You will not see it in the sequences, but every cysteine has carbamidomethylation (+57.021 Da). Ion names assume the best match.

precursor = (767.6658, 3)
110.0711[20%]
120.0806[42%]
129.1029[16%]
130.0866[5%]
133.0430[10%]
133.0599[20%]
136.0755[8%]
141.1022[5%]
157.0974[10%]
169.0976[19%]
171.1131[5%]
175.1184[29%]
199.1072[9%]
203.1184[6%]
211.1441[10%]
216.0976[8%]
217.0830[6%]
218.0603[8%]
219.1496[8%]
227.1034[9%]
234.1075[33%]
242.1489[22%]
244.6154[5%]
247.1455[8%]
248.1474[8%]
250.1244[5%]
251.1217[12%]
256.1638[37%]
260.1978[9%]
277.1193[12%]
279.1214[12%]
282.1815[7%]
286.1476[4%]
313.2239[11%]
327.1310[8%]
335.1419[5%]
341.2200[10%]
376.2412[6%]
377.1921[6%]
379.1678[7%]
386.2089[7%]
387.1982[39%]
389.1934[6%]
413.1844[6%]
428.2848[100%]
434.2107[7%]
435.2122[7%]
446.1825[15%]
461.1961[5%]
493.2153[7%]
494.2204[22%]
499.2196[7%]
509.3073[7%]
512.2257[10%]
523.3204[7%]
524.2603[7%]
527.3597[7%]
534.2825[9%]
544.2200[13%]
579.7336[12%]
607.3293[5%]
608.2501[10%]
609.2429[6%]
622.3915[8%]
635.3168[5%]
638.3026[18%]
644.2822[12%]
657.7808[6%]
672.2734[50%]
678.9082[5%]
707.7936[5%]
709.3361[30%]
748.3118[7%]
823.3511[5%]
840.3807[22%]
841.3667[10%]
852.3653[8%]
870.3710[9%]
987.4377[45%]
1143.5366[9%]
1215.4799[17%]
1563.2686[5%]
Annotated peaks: none
Proposed peptide: unidentified

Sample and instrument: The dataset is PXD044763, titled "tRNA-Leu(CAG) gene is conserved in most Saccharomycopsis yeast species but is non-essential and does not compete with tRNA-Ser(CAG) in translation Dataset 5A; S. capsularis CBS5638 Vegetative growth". Derived from Saccharomycopsis capsularis. Experimental condition: strain: CBS5638; material: cells; time: 3 days (vegetative growth); medium: YPD agar. Protease for the digest: trypsin. Measured on Q Exactive (HCD).